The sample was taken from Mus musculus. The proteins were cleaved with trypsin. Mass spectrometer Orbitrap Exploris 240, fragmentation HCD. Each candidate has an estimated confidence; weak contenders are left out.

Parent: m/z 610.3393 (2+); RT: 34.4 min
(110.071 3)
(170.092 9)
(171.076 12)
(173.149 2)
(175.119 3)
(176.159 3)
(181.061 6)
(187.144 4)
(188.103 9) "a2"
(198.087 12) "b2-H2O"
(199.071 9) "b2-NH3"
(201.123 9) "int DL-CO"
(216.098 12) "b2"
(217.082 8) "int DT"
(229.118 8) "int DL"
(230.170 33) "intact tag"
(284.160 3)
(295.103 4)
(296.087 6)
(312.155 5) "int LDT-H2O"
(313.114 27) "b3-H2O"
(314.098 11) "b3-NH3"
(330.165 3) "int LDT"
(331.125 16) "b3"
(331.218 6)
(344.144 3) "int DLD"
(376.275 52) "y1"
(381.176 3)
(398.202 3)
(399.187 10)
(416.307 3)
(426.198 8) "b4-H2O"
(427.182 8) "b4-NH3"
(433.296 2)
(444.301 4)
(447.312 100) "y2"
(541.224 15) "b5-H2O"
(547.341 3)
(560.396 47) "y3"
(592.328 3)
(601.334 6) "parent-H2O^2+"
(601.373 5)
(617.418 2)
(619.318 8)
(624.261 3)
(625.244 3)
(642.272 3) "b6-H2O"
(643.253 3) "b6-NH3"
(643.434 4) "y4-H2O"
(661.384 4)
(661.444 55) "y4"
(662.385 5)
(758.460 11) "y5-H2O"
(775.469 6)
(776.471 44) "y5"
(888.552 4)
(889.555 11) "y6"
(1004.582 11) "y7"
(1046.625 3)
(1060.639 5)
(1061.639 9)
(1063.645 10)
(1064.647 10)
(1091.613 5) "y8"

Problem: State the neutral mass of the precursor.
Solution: 1218.664 Da = 2 × (m/z − 1.00728).

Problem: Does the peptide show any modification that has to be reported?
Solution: Yep: a TMT 6/10/11-plex tag on K9.

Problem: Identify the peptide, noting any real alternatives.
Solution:
#1 QSDLDTLAK(+229.16) - firm

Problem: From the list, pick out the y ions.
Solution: y1, y2, y3, y4, y5, y6, y7 and y8.

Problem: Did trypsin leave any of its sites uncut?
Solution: No missed cleavages.